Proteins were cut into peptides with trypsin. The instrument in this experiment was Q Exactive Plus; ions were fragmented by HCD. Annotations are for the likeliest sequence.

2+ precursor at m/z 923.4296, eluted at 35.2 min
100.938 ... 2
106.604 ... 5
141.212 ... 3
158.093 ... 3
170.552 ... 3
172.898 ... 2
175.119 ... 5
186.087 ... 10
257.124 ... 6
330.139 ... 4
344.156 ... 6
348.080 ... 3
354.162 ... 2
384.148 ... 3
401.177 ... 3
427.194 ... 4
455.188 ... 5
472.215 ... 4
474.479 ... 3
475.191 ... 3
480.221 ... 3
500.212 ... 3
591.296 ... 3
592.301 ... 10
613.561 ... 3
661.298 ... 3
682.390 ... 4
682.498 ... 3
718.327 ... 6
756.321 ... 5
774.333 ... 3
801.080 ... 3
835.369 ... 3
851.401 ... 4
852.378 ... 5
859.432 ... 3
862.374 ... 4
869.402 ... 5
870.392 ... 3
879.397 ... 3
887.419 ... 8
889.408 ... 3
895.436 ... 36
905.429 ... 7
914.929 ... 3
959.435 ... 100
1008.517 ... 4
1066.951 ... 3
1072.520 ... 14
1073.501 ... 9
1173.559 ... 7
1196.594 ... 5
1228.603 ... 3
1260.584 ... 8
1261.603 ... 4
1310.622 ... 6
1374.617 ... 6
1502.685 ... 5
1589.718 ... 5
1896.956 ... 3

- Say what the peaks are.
  y1 175.119
y7 661.298
y8 718.327
y10 862.374
y11 959.435
y11++ 480.221
y12 1072.520
y13 1173.559
y14 1260.584
y15 1374.617
y17 1502.685
y18 1589.718
b2 186.087
b3 257.124
b4 344.156
b5 401.177
b6 472.215
b9 774.333
b10 887.419
y11-CH4SO 895.436
y12-CH4SO 1008.517
y14-CH4SO 1196.594
b5-NH3 384.148
b6-NH3 455.188
b9-H2O 756.321
b10-H2O 869.402
b10-NH3 870.392
a2 158.093
p-NH3++ 914.929
SGAN internal 330.139
PGSGGA internal 427.194

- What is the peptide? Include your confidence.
  NAASGANSTLPGSGGAGGPM(+15.99)R
Match probability: 0.99
Could also be: nothing close

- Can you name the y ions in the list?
  y1, y7, y8, y10, y11, y12, y13, y14, y15, y17 and y18.

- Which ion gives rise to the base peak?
  m/z 959.435 represents y11, namely the last 11 residues (PGSGGAGGPMR), charge 1+.

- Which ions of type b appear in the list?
  b2, b3, b4, b5, b6, b9 and b10.